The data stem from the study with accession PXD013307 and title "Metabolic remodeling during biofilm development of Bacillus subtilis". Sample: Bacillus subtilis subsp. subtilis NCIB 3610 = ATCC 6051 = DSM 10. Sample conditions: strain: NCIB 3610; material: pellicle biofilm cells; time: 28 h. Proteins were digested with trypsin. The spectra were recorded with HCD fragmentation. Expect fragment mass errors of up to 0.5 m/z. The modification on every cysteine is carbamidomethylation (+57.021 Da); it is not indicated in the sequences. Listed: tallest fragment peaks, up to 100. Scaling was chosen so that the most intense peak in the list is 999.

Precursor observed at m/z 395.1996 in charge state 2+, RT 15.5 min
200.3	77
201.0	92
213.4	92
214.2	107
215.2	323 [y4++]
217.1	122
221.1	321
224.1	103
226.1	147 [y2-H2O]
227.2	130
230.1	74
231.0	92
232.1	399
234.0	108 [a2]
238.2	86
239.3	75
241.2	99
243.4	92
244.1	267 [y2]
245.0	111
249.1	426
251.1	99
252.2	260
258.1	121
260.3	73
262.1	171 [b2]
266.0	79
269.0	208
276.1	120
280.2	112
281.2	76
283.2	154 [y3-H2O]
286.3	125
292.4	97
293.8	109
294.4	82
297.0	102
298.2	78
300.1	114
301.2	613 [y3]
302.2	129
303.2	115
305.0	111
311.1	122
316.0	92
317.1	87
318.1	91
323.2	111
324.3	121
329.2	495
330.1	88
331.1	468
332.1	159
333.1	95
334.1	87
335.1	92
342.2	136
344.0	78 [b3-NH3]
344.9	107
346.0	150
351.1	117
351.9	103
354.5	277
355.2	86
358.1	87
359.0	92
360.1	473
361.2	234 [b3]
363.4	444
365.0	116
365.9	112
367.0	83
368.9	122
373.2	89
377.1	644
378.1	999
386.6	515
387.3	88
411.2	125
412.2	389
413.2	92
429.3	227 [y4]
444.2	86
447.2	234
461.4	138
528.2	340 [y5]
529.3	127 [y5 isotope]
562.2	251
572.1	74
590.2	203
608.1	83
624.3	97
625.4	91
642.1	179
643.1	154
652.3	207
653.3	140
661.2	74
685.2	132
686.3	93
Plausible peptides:
  M(+15.99)NVQGPK	near certain
Mods: oxidation on M1
Monoisotopic mass: 788.3851 Da
Backbone bonds with an ion: 4 of 6
Protein match: Uncharacterized zinc protease YmfH (ymfH, O31766)
Species: Bacillus subtilis
Observed mass: 788.385 Da